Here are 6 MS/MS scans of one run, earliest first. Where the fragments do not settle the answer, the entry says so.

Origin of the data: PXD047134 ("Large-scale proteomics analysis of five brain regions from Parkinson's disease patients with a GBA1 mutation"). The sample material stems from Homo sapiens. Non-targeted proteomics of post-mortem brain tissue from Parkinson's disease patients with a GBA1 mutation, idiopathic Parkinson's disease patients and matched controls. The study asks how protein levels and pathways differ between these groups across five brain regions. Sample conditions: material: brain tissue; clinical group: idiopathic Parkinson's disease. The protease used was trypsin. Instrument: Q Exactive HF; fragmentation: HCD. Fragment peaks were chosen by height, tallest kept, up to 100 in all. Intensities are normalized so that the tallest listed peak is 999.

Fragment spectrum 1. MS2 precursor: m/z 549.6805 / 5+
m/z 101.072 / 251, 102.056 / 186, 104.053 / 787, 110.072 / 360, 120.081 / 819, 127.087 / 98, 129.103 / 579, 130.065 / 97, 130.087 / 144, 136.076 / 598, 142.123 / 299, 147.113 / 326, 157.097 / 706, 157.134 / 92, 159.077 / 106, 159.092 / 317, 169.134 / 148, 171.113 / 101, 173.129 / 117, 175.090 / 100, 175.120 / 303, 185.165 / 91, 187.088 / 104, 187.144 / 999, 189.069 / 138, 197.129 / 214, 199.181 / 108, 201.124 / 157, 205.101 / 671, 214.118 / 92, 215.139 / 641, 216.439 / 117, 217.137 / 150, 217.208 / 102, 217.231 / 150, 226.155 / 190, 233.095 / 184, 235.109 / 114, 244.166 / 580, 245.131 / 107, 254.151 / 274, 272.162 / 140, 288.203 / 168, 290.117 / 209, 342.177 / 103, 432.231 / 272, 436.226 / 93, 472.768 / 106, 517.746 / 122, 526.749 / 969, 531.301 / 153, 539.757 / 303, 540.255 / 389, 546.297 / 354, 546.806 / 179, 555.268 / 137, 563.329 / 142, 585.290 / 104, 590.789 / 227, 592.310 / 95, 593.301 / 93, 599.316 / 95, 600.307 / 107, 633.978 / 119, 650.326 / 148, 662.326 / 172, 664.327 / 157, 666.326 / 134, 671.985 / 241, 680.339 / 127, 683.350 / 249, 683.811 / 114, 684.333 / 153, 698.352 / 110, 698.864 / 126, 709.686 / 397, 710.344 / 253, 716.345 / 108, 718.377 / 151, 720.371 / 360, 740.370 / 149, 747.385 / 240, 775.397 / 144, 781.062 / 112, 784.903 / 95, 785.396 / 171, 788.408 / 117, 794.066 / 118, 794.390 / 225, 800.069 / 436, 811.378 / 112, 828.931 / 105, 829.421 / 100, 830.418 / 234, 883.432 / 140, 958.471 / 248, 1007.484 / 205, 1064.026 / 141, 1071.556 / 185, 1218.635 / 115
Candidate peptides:
#1 ITMGTLLNSDRDHAFLQFHNSTPK selected as M+1 - 0.99
Share of listed intensity explained: 44% | Cleavages seen: 14 of 23 | Observed mass: 2743.366 Da (M+1 peak)
Assignments: 101.072 -> imm(Q) | 104.053 -> imm(M) | 110.072 -> imm(H) | 120.081 -> imm(F) | 129.103 -> y1-H2O | 130.087 -> y1-NH3 | 147.113 -> y1 | 187.144 -> a2 | 197.129 -> b2-H2O | 215.139 -> b2 | 226.155 -> y2-H2O | 244.166 -> y2 | 254.151 -> internal-GTL-H2O | 272.162 -> internal-GTL | 290.117 -> internal-TMG | 342.177 -> y6(2+) | 593.301 -> b11-NH3(2+) | 599.316 -> b6-H2O | 633.978 -> y16(3+) | 650.326 -> b12-H2O(2+) | 666.326 -> y6-NH3 | 671.985 -> y17(3+) | 683.350 -> y6 | 709.686 -> y18(3+) | 747.385 -> y19(3+) | 781.062 -> y20(3+) | 800.069 -> y21(3+) | 830.418 -> y7 | 958.471 -> y8 | 1007.484 -> y17(2+) | 1064.026 -> y18(2+) | 1071.556 -> y9 | 1218.635 -> y10

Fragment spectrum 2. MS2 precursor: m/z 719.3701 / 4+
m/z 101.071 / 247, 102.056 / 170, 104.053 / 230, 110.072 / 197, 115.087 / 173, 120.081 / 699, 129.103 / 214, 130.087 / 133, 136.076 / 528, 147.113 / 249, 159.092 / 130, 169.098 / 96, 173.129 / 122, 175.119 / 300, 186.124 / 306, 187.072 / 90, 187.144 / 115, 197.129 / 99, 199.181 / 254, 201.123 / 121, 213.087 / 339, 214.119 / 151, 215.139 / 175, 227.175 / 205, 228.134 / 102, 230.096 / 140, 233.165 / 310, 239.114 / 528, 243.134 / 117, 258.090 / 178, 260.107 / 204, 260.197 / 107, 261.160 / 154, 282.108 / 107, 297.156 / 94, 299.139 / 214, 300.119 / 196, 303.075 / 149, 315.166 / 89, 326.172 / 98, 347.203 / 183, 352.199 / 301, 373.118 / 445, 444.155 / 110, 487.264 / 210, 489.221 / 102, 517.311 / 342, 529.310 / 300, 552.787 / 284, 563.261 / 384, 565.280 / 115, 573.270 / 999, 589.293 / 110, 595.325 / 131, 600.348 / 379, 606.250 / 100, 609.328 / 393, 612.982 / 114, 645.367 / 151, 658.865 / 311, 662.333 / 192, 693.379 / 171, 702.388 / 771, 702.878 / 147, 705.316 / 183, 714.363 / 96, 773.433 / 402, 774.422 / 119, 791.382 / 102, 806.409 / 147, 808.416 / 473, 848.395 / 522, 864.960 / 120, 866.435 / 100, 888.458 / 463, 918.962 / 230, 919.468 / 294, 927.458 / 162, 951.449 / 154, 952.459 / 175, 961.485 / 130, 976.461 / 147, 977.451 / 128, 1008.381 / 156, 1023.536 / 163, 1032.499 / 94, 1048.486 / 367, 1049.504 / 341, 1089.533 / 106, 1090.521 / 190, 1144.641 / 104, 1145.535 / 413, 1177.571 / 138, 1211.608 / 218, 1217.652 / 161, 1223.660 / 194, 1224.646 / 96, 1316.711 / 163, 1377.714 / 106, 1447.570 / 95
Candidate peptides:
#1 THLSALVNHMIVSPDLPC[Carbamidomethyl]DAGQGLTAR selected as M+1 - 0.99
Share of listed intensity explained: 42% | Cleavages seen: 16 of 26 | Observed mass: 2873.451 Da (M+1 peak)
Assignments: 101.071 -> imm(Q) | 104.053 -> imm(M) | 110.072 -> imm(H) | 175.119 -> y1 | 239.114 -> b2 | 282.108 -> internal-SPD-H2O | 300.119 -> internal-SPD | 326.172 -> internal-PDL | 347.203 -> y3 | 352.199 -> b3 | 373.118 -> internal-PC[Carbamidomethyl]D | 444.155 -> internal-PC[Carbamidomethyl]DA | 487.264 -> b9(2+) | 517.311 -> y5 | 552.787 -> b10(2+) | 573.270 -> y11(2+) | 609.328 -> b11(2+) | 645.367 -> y6 | 658.865 -> b12(2+) | 693.379 -> b13-H2O(2+) | 702.388 -> y7 | 773.433 -> y8 | 808.416 -> b15(2+) | 864.960 -> b16(2+) | 888.458 -> y9 | 1048.486 -> y10 | 1145.535 -> y11 | 1217.652 -> b11 | 1316.711 -> b12 | 1377.714 -> y26-H2O(2+)

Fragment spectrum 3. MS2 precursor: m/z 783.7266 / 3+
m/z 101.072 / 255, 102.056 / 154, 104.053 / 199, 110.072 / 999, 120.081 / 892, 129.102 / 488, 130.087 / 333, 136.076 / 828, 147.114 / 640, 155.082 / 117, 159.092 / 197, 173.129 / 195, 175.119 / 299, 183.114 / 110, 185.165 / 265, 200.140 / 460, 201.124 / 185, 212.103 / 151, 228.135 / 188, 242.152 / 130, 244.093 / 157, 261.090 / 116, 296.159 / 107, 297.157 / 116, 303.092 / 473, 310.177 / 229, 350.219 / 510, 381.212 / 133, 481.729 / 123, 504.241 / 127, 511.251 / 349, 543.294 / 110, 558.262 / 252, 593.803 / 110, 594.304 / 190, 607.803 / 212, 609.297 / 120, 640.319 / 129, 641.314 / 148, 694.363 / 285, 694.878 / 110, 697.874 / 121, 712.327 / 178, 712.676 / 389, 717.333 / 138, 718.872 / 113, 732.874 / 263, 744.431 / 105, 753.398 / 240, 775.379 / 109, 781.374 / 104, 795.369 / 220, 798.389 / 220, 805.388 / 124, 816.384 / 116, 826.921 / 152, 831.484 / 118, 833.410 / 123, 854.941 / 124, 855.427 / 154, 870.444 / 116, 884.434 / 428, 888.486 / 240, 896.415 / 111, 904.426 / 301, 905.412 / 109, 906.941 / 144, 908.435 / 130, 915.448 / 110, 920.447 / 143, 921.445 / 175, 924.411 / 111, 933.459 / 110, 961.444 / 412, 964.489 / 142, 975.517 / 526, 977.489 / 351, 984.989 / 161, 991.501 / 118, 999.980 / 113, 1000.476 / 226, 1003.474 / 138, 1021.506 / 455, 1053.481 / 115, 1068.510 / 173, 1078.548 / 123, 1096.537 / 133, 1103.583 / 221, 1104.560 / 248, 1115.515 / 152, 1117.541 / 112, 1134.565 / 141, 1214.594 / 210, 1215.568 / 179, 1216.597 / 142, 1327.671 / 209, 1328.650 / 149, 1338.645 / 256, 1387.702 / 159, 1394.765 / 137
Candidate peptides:
#1 LVHWC[Carbamidomethyl]HGAPGVIHMLMQAYK selected as M+1 - 0.99
Share of listed intensity explained: 49% | Cleavages seen: 15 of 19 | Observed mass: 2348.158 Da (M+1 peak)
Assignments: 101.072 -> imm(Q) | 104.053 -> imm(M) | 110.072 -> imm(H) | 129.102 -> y1-H2O | 130.087 -> y1-NH3 | 136.076 -> imm(Y) | 147.114 -> y1 | 155.082 -> internal-PG | 159.092 -> imm(W) | 185.165 -> a2 | 310.177 -> y2 | 350.219 -> b3 | 381.212 -> y3 | 511.251 -> y8(2+) | 558.262 -> b10(2+) | 607.803 -> b11(2+) | 640.319 -> y5 | 694.363 -> y12(2+) | 712.676 -> y18(3+) | 732.874 -> b13(2+) | 753.398 -> y6 | 798.389 -> b14(2+) | 826.921 -> y15(2+) | 854.941 -> b15(2+) | 884.434 -> y7 | 906.941 -> y16(2+) | 920.447 -> b16(2+) | 961.444 -> b8 | 999.980 -> y17(2+) | 1000.476 -> y17(2+) 13C | 1021.506 -> y8 | 1068.510 -> y18(2+) | 1115.515 -> b10 | 1117.541 -> y9-NH3 | 1134.565 -> y9 | 1214.594 -> b11 | 1327.671 -> b12 | 1387.702 -> y12

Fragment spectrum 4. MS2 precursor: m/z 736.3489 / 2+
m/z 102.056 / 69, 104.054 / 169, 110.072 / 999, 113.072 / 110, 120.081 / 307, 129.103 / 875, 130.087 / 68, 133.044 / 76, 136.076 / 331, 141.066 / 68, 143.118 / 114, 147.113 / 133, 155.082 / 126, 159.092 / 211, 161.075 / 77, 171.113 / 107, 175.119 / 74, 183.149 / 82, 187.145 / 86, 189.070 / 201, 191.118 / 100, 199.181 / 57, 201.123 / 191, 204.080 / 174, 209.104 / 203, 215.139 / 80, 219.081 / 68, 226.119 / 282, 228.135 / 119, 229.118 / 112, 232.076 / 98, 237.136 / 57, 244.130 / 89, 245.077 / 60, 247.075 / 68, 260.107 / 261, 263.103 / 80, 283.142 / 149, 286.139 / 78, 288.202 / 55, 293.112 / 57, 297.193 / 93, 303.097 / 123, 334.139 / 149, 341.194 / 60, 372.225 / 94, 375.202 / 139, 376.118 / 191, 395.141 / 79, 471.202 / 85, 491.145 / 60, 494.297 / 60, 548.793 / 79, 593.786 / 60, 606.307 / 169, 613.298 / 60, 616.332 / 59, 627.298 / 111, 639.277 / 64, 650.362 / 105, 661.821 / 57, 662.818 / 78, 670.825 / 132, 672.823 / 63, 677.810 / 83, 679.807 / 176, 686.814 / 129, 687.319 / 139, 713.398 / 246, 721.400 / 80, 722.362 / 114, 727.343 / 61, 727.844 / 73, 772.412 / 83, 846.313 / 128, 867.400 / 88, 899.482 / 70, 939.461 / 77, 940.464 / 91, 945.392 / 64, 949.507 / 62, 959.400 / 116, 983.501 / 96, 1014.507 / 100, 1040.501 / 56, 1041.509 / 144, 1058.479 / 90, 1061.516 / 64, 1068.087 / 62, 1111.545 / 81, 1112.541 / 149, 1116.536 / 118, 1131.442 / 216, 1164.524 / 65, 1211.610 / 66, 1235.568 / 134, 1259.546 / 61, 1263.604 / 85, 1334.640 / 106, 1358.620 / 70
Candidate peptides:
#1 IVHAFDMEDLGD[Dehydrated]K - 0.35
Observed mass: 1470.683 Da
Assignments: 102.056 -> imm(E) | 104.054 -> imm(M) | 110.072 -> imm(H) | 120.081 -> imm(F) | 129.103 -> y1-H2O | 130.087 -> y1-NH3 | 147.113 -> y1 | 226.119 -> y2-H2O | 244.130 -> y2 | 283.142 -> y3-H2O | 286.139 -> internal-DLG | 334.139 -> internal-AFD | 376.118 -> internal-DME | 471.202 -> internal-HAFD | 491.145 -> internal-DMED | 679.807 -> y12(2+) | 727.343 -> precursor-H2O(2+) | 727.844 -> precursor-NH3(2+) | 1058.479 -> b9 | 1259.546 -> y11 | 1358.620 -> y12

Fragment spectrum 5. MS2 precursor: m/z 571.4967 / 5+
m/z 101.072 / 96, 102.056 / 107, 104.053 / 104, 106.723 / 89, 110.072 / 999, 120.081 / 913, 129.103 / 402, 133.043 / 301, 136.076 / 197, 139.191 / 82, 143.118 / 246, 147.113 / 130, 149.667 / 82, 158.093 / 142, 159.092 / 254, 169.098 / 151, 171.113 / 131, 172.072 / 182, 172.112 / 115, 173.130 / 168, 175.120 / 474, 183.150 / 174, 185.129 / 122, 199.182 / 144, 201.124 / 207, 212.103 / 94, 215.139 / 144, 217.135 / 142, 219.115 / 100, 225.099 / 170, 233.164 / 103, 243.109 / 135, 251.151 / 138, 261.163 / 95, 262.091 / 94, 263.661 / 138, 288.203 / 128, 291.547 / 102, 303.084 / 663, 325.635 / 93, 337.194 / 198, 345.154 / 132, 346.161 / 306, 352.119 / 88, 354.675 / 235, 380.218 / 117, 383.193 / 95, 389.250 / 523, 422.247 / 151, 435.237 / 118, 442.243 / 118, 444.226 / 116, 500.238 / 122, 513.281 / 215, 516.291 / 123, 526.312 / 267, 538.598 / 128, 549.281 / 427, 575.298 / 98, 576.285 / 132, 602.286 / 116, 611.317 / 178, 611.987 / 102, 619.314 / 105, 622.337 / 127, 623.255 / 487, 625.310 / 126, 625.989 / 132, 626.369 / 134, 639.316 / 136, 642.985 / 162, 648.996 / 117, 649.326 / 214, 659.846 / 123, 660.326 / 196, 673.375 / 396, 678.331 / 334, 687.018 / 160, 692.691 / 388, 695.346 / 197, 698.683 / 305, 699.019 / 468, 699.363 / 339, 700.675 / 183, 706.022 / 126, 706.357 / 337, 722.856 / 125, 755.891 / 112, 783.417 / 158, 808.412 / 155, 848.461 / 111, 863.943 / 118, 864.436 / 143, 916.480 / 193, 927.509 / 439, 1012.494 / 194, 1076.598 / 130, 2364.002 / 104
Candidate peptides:
#1 KWEFSVPFHQALNGFHPAPLC[Carbamidomethyl]TIR selected as M+1 - 0.90
Share of listed intensity explained: 36% | Cleavages seen: 11 of 23 | Observed mass: 2852.447 Da (M+1 peak)
Assignments: 101.072 -> imm(Q) | 102.056 -> imm(E) | 110.072 -> imm(H) | 120.081 -> imm(F) | 133.043 -> imm(C(cam)) | 158.093 -> b2(2+) | 159.092 -> imm(W) | 175.120 -> y1 | 288.203 -> y2 | 380.218 -> y6(2+) | 389.250 -> y3 | 444.226 -> b3 | 549.281 -> y4 | 611.317 -> y16(3+) | 660.326 -> b5-H2O | 678.331 -> b5 | 692.691 -> y18(3+) | 698.683 -> b18(3+) | 699.019 -> b18(3+) 13C | 916.480 -> y16(2+) | 927.509 -> y8

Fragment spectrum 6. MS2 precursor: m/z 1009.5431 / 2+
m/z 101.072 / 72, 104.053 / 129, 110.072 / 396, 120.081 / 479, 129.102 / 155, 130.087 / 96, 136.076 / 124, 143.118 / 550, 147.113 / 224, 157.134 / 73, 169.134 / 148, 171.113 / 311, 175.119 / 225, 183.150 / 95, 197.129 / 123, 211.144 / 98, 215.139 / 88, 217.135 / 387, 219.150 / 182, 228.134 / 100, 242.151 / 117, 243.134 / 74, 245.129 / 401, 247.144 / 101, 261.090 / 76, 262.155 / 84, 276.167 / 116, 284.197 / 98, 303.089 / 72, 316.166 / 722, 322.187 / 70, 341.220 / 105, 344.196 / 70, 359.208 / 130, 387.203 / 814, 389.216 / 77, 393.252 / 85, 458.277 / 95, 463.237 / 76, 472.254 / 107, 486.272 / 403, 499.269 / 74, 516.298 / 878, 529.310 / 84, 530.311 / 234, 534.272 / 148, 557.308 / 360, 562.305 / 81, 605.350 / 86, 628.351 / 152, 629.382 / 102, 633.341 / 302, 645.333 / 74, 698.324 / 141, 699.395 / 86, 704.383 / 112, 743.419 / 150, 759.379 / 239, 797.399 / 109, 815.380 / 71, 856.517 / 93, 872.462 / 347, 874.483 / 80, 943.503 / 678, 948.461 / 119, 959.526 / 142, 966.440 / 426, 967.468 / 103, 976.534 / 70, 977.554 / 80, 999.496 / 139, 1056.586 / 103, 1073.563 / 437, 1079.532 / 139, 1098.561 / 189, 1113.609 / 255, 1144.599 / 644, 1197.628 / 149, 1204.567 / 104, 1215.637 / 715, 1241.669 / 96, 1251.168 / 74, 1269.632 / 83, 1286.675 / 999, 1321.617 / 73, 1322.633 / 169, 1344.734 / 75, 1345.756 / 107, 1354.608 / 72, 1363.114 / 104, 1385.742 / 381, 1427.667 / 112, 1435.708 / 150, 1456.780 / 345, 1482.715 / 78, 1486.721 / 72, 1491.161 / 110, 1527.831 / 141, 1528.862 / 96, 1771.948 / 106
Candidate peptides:
#1 FVPFAAVAAANCINIPLMR - 0.99
Precursor mass error: +3.7 ppm | Share of listed intensity explained: 48% | Cleavages seen: 15 of 18 | Observed mass: 2017.072 Da
Assignments: 104.053 -> imm(M) | 120.081 -> imm(F) | 175.119 -> y1 | 219.150 -> a2 | 242.151 -> internal-AAV | 247.144 -> b2 | 316.166 -> internal-PFA | 341.220 -> internal-INI | 344.196 -> b3 | 387.203 -> internal-PFAA | 486.272 -> internal-PFAAV | 499.269 -> y4-NH3 | 516.298 -> y4 | 557.308 -> internal-PFAAVA | 562.305 -> b5 | 605.350 -> a6 | 629.382 -> y5 | 633.341 -> b6 | 743.419 -> y6 | 856.517 -> y7 | 874.483 -> b9 | 959.526 -> y8 | 1073.563 -> y9 | 1144.599 -> y10 | 1215.637 -> y11 | 1286.675 -> y12 | 1385.742 -> y13 | 1456.780 -> y14 | 1527.831 -> y15 | 1771.948 -> y17